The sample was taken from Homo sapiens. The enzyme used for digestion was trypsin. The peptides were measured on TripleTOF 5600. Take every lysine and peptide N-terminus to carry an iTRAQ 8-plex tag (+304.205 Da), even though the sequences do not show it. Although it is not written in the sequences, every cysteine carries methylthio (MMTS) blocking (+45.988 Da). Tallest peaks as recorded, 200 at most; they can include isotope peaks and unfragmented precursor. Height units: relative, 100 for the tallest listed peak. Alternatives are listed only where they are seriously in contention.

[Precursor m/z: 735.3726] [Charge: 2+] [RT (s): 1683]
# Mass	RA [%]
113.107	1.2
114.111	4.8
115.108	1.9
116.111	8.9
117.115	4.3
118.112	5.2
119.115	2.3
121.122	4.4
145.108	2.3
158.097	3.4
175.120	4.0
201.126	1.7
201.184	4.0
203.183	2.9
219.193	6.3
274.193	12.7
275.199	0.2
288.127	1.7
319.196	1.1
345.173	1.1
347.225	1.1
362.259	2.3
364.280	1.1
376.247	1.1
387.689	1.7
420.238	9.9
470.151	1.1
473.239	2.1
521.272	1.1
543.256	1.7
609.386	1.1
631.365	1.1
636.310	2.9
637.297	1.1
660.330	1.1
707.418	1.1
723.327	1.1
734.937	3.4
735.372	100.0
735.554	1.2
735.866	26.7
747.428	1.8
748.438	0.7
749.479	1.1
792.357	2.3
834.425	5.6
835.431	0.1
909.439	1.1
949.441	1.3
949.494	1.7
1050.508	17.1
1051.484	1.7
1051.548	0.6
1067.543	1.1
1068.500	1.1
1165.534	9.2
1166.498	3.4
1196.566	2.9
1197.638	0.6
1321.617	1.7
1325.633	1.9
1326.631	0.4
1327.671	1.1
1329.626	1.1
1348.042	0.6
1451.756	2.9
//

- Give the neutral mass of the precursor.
  1468.731 Da, calculated as (m/z − 1.00728) × 2.

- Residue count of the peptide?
  Its length is 11 residues.

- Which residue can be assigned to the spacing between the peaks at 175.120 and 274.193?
  Gap 99.073: valine (V), residue mass 99.068.

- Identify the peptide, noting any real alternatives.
    DTDSSVASEVR (0.99)

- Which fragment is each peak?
  113.107 = tag reporter, 114.111 = tag reporter, 115.108 = tag reporter, 116.111 = tag reporter, 117.115 = tag reporter, 118.112 = tag reporter, 119.115 = tag reporter, 121.122 = tag reporter, 175.120 = y1, 274.193 = y2, 275.199 = y2+i, 420.238 = b1, 473.239 = y4-NH3, 636.310 = b3, 735.372 = precursor^2, 792.357 = b5-H2O, 834.425 = y8, 835.431 = y8+i, 909.439 = b6, 949.441 = y9, 1050.508 = y10, 1196.566 = b9